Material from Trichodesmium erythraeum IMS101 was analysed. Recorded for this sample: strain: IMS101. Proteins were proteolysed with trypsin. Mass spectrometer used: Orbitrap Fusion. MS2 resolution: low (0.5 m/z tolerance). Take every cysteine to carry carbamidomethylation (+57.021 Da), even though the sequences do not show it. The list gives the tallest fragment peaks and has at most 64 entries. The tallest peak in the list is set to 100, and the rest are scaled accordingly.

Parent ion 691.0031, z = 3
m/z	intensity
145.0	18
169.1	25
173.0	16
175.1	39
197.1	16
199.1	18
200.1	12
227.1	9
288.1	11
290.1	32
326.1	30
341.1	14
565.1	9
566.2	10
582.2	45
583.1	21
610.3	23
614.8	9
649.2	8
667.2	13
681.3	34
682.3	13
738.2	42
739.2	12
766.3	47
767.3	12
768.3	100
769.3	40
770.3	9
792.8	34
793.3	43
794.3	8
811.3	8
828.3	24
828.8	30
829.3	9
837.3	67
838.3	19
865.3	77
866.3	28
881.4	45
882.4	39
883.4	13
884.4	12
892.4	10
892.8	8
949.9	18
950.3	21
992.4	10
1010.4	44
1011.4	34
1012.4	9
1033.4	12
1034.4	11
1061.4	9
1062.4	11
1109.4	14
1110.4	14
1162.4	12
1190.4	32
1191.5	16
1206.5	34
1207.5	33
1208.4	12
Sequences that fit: unidentified
Observed mass: 2069.987 Da